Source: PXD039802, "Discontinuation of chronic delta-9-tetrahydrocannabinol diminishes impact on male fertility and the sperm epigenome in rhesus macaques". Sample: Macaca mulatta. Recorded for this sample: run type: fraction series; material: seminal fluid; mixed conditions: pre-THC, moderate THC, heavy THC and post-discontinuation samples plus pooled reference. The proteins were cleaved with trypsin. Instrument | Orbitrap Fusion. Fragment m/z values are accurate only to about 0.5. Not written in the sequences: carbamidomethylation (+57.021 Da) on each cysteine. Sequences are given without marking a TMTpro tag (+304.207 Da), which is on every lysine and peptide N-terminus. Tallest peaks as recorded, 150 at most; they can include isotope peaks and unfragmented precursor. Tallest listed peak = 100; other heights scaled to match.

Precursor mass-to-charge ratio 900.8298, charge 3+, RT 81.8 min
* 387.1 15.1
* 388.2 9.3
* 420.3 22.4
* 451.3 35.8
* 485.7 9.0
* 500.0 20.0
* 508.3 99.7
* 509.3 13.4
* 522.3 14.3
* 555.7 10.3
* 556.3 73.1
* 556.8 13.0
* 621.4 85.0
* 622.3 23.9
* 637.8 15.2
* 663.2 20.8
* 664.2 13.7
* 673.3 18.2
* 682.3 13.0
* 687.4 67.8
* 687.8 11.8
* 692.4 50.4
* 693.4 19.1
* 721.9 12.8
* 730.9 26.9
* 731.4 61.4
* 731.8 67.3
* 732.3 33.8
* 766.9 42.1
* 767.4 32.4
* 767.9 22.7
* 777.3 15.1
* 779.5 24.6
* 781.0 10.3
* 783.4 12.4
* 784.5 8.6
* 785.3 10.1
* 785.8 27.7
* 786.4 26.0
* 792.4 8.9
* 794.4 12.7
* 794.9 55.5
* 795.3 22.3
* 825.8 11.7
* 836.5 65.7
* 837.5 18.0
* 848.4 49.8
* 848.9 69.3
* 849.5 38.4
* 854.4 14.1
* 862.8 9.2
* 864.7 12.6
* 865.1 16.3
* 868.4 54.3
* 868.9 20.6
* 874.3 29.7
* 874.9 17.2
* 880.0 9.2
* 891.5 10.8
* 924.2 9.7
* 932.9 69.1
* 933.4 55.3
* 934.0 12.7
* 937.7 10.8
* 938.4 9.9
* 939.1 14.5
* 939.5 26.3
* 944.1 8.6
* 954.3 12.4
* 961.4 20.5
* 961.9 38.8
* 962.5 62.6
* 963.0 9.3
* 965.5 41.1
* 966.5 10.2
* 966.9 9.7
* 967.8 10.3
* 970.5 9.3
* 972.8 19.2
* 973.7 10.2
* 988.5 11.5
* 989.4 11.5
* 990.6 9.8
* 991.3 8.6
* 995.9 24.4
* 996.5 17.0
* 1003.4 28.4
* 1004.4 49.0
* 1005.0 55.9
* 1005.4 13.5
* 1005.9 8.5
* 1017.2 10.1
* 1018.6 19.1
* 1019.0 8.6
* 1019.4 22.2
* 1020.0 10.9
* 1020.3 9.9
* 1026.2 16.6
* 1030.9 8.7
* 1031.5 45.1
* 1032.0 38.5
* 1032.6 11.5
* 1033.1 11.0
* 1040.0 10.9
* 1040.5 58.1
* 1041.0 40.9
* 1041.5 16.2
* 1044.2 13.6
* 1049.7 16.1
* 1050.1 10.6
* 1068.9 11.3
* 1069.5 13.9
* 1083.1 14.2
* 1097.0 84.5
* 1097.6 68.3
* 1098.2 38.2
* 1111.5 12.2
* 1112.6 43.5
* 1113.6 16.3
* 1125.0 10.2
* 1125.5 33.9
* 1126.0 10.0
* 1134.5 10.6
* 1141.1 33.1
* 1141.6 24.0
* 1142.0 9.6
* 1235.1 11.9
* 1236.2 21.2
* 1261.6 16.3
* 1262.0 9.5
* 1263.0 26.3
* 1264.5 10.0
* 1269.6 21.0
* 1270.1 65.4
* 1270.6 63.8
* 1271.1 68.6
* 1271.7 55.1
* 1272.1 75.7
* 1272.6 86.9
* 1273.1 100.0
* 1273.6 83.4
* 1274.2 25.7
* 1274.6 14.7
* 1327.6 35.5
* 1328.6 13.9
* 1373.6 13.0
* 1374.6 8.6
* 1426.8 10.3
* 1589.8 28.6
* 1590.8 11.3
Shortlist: {"DSGKDYVSQFEGSALGK": "99%"}
Monoisotopic mass: 2699.4588 Da | Precursor error: +3.2 ppm | From protein: Apolipoprotein A-I (APOA1, F7FQM7) | Position in protein: 48-64 | Species: Macaca mulatta | Measured neutral mass: 2699.468 Da | Order not fixed by the main ion series: S2-K4
Assigned peaks:
y1 +K: 451.3
y2 +G: 508.3
y3 +L: 621.4
y4 +A: 692.4
y5 +S: 779.5
y6 +G: 836.5
y7 +E: 965.5
y8 +F: 1112.6
y10 +SQ: 1327.6
y11 +V: 1426.8
y12 +Y: 1589.8
y16^2+: 1141.1
b1 +D: 420.3
b4 +SGK: 996.5
b5 +D: 1111.5
b6^2+ +Y: 637.8
b7^2+ +V: 687.4
b8^2+ +S: 731.4
b9^2+ +Q: 794.9
b10^2+ +F: 868.4
b11^2+ +E: 932.9
b12^2+ +G: 961.9
b13^2+ +S: 1005.0
b14^2+ +A: 1040.5
b15^2+ +L: 1097.0
b16^2+ +G: 1125.5
y8^2+ or b5^2+: 556.8
y2 isotope: 509.3
y3 isotope: 622.3
y4 isotope: 693.4
y6 isotope: 837.5
y7 isotope: 966.5
y8 isotope: 1113.6
y10 isotope: 1328.6
y12 isotope: 1590.8